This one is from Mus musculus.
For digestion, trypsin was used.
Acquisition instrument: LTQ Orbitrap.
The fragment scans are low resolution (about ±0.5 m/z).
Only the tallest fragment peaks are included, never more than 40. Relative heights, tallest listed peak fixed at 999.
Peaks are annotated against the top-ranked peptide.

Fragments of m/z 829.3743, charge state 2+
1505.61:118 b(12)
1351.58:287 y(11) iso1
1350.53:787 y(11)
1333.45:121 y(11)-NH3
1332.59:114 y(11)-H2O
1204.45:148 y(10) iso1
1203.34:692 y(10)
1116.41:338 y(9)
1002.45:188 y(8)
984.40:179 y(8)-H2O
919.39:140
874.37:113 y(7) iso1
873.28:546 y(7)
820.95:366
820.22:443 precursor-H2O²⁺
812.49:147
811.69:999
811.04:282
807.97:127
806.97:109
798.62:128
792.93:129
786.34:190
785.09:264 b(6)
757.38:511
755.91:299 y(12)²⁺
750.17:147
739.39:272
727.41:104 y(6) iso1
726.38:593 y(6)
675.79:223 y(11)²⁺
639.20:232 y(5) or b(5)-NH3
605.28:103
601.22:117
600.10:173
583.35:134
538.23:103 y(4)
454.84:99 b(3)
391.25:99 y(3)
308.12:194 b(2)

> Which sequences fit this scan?
- FC(cam)FSNEFSTFTHK(+6) [very strong, 99%]

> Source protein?
Transmembrane emp24 domain-containing protein 7 (Tmed7, D3YZZ5), residues 108 to 120.